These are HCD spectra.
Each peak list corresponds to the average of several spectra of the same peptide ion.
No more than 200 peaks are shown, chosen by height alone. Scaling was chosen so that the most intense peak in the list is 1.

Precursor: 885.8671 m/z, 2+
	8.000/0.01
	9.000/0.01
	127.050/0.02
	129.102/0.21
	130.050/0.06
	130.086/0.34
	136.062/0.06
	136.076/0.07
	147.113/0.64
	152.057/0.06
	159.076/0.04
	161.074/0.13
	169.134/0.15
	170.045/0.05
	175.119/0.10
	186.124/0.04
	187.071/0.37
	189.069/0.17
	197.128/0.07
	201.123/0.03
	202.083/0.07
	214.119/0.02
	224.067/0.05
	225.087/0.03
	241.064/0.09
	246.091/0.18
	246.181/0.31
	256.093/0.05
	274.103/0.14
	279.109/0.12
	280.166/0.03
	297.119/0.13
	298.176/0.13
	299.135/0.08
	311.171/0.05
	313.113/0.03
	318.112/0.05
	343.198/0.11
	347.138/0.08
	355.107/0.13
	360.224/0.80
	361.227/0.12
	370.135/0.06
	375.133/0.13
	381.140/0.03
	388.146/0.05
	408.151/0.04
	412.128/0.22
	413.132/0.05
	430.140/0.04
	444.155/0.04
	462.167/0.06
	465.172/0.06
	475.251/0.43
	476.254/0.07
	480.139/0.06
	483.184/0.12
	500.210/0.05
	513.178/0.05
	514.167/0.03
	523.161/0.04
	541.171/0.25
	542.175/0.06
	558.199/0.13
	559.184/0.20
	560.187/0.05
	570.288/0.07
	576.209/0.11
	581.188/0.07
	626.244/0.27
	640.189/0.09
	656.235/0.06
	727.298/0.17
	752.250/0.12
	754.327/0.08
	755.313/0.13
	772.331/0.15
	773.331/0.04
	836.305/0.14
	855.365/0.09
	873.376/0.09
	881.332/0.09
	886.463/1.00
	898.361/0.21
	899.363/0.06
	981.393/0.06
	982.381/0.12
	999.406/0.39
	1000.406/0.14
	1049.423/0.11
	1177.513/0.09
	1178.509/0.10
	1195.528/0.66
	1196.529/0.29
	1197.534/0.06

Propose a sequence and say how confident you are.
GMGESNPVTGNTC(triox)DNVK - 99%

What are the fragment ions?
ion	m/z
y1-H2O+	129.102
y1-NH3+	130.086
y1+	147.113
internal TG	159.076
a2+	161.074
internal PV-CO	169.134
internal NV-CO	186.124
internal GE	187.071
b2+	189.069
internal PV	197.128
internal VT	201.123
internal SN	202.083
internal NV	214.119
b3+	246.091
y2+	246.181
internal GES-H2O	256.093
internal GES	274.103
internal PVT-H2O	280.166
internal PVT	298.176
internal SNP	299.135
internal NPV	311.171
internal MGE	318.112
y3-NH3+	343.198
a4+	347.138
y3+	360.224
y3+ 13C	361.227
b4+	375.133
internal GESN	388.146
b5-H2O+	444.155
b5+	462.167
y4+	475.251
y4+ 13C	476.254
internal C(triox)DNV	480.139
y9++	500.210
b6-H2O+	558.199
b6-NH3+	559.184
b6-NH3+ 13C	560.187
internal PVTGNT	570.288
b6+	576.209
y5+	626.244
b7-NH3+	656.235
y6+	727.298
b8+	772.331
b8+ 13C	773.331
b9-H2O+	855.365
b9+	873.376
y8-NH3+	881.332
y8+	898.361
y8+ 13C	899.363
y9-H2O+	981.393
y9-NH3+	982.381
y9+	999.406
y9+ 13C	1000.406
y11-H2O+	1177.513
y11-NH3+	1178.509
y11+	1195.528
y11+ 13C	1196.529
y11+ 13C2	1197.534